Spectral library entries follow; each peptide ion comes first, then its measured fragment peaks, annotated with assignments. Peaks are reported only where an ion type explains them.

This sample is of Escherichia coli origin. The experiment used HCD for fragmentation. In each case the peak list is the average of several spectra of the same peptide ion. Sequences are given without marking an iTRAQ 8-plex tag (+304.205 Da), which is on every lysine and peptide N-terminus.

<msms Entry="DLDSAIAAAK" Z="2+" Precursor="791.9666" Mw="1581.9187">
<mzs>305.212 420.240 451.319 522.358 533.327 593.395 648.353 664.432 735.386 806.423 919.509 990.547 1061.578</mzs>
<intensities>40.6 100.0 78.3 29.9 17.4 18.2 57.3 19.2 27.3 50.4 37.4 32.5 23.2</intensities>
<ann>"cleaved tag" "b1" "y1" "y2" "b2" "y3" "b3" "y4" "b4" "b5" "b6" "b7" "b8"</ann>
</msms>
Reliability: confident

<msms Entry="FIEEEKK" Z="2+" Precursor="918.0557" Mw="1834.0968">
<mzs>305.211 424.284 451.322 452.281 565.370 694.408 1383.839</mzs>
<intensities>64.9 32.0 40.6 100.0 36.9 24.1 34.6</intensities>
<ann>"cleaved tag" "a1" "y1" "b1" "b2" "b3" "y6"</ann>
</msms>
Reliability: confident

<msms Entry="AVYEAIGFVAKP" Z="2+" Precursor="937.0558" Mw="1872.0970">
<mzs>136.077 305.212 376.250 447.325 548.375 638.384 767.429 838.468 879.532 951.552 1008.575 1155.640 1254.704</mzs>
<intensities>15.0 49.7 100.0 14.7 21.5 18.8 31.4 40.6 12.3 22.6 21.6 15.6 12.9</intensities>
<ann>"imm. Y" "cleaved tag" "b1" "a2" "y2" "b3" "b4" "b5" "b11 2+" "b6" "b7" "b8" "b9"</ann>
</msms>
Reliability: confident

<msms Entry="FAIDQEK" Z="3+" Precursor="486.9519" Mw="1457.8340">
<mzs>101.072 102.056 229.119 244.095 305.212 345.709 424.287 451.321 452.280 495.325 523.320 562.353 580.363 636.406 691.399 751.434</mzs>
<intensities>24.6 15.7 10.7 14.1 28.7 7.8 18.8 61.6 93.7 16.1 100.0 12.0 20.9 13.9 13.3 13.9</intensities>
<ann>"imm. Q" "imm. E" "int(ID)" "int(DQ)" "cleaved tag" "y3-H2O 2+" "a1" "y1" "b1" "a2" "b2" "y2-H2O" "y2" "b3" "y3-NH3" "b4"</ann>
</msms>
Reliability: confident